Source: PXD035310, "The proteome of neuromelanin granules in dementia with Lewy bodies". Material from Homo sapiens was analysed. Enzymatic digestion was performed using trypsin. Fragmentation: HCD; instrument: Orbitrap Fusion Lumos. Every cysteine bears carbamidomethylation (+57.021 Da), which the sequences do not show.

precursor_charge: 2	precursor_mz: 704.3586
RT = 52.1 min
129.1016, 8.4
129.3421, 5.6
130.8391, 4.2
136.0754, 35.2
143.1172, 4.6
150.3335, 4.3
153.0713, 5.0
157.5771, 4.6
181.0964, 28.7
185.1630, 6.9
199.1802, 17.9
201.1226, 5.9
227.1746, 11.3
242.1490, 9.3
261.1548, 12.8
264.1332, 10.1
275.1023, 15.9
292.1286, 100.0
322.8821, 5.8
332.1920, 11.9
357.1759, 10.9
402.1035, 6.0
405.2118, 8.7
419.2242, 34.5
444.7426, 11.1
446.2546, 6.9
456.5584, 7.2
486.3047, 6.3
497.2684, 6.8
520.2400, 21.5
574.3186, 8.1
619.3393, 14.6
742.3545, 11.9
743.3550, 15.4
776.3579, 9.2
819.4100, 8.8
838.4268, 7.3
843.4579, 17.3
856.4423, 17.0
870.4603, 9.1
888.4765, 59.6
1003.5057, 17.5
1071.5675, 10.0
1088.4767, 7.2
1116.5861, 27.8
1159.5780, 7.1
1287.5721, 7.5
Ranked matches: no reliable match